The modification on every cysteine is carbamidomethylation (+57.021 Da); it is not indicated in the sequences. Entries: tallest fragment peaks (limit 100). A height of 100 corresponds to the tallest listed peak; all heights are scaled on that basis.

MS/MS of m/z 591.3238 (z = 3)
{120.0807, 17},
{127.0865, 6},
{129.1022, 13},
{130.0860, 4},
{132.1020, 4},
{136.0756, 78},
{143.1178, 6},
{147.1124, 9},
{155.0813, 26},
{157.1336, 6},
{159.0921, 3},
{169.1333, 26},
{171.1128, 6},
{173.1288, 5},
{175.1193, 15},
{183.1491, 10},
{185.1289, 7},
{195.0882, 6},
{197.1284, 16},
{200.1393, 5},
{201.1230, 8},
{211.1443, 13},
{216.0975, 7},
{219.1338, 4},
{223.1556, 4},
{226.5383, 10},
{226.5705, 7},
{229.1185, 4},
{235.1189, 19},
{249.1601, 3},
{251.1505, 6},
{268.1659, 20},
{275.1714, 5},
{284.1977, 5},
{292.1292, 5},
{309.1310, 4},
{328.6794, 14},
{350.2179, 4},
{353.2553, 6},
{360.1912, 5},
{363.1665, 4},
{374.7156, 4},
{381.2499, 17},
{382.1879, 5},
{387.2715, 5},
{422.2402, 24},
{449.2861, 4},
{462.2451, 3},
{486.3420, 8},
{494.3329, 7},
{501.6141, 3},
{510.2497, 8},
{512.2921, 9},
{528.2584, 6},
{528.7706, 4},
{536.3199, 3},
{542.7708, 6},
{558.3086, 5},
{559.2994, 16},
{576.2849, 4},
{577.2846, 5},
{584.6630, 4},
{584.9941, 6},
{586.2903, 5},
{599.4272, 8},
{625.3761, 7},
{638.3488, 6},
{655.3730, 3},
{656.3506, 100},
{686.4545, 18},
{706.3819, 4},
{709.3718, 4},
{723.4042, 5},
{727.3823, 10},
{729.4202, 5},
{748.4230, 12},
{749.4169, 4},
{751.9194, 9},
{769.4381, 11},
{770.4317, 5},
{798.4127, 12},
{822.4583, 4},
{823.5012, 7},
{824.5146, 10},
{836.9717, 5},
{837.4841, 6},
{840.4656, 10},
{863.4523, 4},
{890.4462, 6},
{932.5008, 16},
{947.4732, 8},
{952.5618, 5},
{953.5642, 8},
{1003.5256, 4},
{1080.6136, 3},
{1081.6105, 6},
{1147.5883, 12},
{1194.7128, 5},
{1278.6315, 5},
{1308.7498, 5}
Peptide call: IPVALMSQYIPHFGAK, high, 99%
Modified residues: none
Error: +0.3 ppm
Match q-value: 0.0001
From protein: Pyruvate formate lyase activating protein-like uncharacterized Fe-S protein (Ferpe_1937, H9UEP3)
Position in protein: 231-246
Precursor neutral mass: 1770.950 Da
Peak labels: 147.1124 y1 | 275.1714 y3 | 422.2402 y4 | 559.2994 y5 | 656.3506 y6 | 328.6794 y6^2 | 769.4381 y7 | 932.5008 y8 | 1147.5883 y10 | 1278.6315 y11 | 211.1443 b2 | 381.2499 b4 | 494.3329 b5 | 625.3761 b6 | 840.4656 b8 | 1003.5256 b9 | 129.1022 y1-H2O | 130.0860 y1-NH3 | 200.1393 y2-H2O | 201.1230 y2-NH3 | 822.4583 b8-H2O | 183.1491 a2 | 353.2553 a4 | 143.1178 int. VA-CO | 157.1336 int. AL-CO | 169.1333 int. PV-CO | 171.1128 int. VA | 185.1289 int. AL | 197.1284 int. PV | 216.0975 int. SQ | 235.1189 int. PH | 268.1659 int. PVA | 284.1977 int. VAL | 292.1292 int. QY | 382.1879 int. PHF | 510.2497 int. PHFGA | 512.2921 int. PVALM | 120.0807 immonium F | 136.0756 immonium Y
Likely interfering peptide: HIVVSFDIDPYVLEK (3+, m/z 591.99): 251.1505 b2 | 350.2179 b3 | 449.2861 b4 | 536.3199 b5 | 748.4230 y6 | 798.4127 b7 | 863.4523 y7

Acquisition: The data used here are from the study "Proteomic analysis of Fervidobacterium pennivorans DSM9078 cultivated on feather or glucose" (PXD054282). Sample: Fervidobacterium pennivorans DSM 9078. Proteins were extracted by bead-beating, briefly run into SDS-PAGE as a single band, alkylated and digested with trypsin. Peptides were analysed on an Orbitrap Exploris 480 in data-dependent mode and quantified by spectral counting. Digested with trypsin. Instrument for these spectra: Orbitrap Exploris 480.